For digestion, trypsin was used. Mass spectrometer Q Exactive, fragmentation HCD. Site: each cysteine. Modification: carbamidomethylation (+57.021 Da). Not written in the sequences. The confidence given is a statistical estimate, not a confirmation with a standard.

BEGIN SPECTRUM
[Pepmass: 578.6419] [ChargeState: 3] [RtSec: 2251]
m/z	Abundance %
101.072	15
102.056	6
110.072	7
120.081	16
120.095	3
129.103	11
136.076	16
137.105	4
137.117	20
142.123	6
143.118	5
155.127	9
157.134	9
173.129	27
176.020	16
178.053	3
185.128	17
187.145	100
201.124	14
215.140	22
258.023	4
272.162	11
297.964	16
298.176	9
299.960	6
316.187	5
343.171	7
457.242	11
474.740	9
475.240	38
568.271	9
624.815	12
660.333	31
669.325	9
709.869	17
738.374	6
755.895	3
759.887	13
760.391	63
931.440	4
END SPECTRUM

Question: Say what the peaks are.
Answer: int. TV-CO at 173.129, y1 at 185.128, a2 at 187.145, int. TV at 201.124, b2 at 215.140, int. TVA at 272.162, b3-H2O at 298.176, b3 at 316.187, y4 at 457.242, y9++ at 475.240, y11++ at 568.271, y12++ at 624.815, y13++ at 660.333, y6 at 669.325, y14++ at 709.869, b15-NH3++ at 738.374, y15++ at 760.391

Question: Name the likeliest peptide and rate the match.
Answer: TITVALADGGR(+10)PDNTGR(+10)
Posterior probability: 0.99

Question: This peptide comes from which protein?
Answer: Alanine--tRNA ligase, cytoplasmic (AARS1, P49588, Homo sapiens), residues 304 to 320.

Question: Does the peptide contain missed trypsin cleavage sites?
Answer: Missed cleavages: none.

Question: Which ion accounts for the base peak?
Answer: m/z 187.145 represents a2, namely the first 2 residues (TI), charge 1+, minus CO.